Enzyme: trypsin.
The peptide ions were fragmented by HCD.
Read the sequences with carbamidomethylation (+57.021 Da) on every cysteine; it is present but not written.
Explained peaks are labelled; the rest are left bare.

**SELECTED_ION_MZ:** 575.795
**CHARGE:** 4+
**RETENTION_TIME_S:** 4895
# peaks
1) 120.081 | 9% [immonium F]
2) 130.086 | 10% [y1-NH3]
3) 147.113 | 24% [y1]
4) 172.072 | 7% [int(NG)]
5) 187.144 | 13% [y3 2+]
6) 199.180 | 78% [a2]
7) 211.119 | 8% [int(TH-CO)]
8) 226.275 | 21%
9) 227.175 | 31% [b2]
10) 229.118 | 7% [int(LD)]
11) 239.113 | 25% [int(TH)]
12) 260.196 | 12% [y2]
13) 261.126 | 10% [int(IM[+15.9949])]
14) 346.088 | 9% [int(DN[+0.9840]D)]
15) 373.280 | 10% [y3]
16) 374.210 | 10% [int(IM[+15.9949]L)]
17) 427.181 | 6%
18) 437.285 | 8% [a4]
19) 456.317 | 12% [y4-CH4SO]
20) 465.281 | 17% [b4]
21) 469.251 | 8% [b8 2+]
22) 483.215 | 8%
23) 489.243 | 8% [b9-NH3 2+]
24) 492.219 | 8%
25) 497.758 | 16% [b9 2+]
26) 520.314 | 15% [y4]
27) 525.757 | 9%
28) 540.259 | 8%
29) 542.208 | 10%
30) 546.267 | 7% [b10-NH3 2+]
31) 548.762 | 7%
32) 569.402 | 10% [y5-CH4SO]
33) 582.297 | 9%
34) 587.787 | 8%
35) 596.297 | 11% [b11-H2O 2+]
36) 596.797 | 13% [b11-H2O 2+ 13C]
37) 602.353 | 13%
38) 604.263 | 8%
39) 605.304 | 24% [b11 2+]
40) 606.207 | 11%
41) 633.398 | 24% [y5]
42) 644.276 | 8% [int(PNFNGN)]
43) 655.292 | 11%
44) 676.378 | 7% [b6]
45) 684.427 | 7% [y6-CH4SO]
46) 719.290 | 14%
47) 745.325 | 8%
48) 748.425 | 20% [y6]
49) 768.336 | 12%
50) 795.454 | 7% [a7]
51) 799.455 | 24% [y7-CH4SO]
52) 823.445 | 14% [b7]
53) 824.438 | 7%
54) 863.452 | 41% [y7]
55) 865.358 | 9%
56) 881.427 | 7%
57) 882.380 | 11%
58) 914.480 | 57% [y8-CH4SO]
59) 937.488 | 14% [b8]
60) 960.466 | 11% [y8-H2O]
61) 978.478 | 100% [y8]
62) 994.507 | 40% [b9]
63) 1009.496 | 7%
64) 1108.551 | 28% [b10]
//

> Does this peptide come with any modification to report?
Yes, record deamidation on N14 and oxidation on M17.

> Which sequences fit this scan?
IITHPNFNGNTLDN[+0.9840]DIM[+15.9949]LIK
P(correct): 0.99

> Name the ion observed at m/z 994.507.
Assignment for m/z 994.507: b9, i.e. the first 9 residues (IITHPNFNG), charge 1+.

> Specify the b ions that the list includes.
b2, b4, b6, b7, b8, b9, b10 and b11.

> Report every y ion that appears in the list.
y1, y2, y3, y4, y5, y6, y7 and y8.

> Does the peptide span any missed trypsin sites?
The peptide contains none.